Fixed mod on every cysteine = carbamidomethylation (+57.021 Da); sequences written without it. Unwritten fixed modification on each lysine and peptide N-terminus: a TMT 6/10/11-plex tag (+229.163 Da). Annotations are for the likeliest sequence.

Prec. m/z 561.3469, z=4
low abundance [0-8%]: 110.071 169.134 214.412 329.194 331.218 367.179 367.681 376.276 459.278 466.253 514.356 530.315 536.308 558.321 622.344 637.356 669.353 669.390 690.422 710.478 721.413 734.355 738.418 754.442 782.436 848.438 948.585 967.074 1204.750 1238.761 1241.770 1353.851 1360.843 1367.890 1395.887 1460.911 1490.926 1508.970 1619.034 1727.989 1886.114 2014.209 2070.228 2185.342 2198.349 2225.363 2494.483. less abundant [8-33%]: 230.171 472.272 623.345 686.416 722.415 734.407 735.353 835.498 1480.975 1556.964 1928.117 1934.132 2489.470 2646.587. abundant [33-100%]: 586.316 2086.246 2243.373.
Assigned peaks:
* 376.276 = y1 +K
* 536.308 = y2 +C
* 637.356 = y3 +T
* 734.407 = y4 +P
* 1204.750 = y6 +KI
* 1360.843 = y8 +GV
* 1556.964 = y10 +PV
* 331.218 = b1 +T
* 459.278 = b2 +Q
* 530.315 = b3 +A
* 686.416 = b4 +R
* 1395.887 = b9
* 1508.970 = b10 +I
* 669.390 = b4-NH3
* 1367.890 = a9
* 1480.975 = a10
* 230.171 = whole tag
Best hit: TQARPVGVKIPTCK 99%
Modifications: only the fixed ones
Elemental formula: C91[13C]12H179N24[15N]3O25S
Mass error: -0.7 ppm
Share of listed intensity explained: 24%
Bond coverage: 11 of 13
Taxon: Homo sapiens

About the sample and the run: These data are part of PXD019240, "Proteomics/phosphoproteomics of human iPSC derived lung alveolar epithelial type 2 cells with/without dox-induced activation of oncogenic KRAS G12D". Organism(s): Homo sapiens. Sample details: strain: iPSC line with NKX2-1 GFP and SFTPC tdTomato reporters; material: iPSC-derived alveolar epithelial type 2 cells; genotype: doxycycline-inducible KRAS G12D in AAVS1; extract: whole proteome; tmt mix: doxycycline vs vehicle. The sample was digested using trypsin. Data were collected on Q Exactive HF-X. Note that fragments of known charge are reported as if singly charged.